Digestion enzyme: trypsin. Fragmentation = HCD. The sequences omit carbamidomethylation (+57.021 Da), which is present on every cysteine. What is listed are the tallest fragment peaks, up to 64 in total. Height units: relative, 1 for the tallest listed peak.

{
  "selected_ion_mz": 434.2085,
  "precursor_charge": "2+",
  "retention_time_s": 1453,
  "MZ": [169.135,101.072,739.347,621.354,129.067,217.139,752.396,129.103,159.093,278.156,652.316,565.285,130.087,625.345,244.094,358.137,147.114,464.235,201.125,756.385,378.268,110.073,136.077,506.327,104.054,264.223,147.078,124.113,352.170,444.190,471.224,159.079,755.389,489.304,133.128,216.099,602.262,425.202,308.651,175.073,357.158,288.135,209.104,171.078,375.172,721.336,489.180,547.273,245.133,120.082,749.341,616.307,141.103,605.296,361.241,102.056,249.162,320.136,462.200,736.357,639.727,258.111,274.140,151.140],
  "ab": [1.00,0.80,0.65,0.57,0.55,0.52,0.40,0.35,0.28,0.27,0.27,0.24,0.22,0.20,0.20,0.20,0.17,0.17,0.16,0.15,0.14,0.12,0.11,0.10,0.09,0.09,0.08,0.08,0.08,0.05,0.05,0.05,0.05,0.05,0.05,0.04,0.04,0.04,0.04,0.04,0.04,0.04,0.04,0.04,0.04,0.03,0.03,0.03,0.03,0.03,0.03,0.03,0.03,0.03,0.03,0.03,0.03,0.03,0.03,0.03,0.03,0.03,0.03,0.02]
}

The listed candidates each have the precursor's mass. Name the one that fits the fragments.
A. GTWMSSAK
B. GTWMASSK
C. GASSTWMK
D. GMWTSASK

GASSTWMK, labeled C.

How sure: confident, 99%
Fragment ions: 101.072 (a2), 104.054 (immonium M), 129.067 (b2), 129.103 (y1-H2O), 130.087 (y1-NH3), 147.078 (int SS-CO), 147.114 (y1), 159.079 (int AS), 159.093 (immonium W), 175.073 (int SS), 216.099 (b3), 274.140 (y4-H2O^2), 278.156 (y2), 288.135 (int TW), 357.158 (int STW-H2O), 375.172 (int STW), 425.202 (parent-H2O^2), 462.200 (int SSTW), 464.235 (y3), 547.273 (y4-H2O), 565.285 (y4), 652.316 (y5), 721.336 (y6-H2O), 739.347 (y6)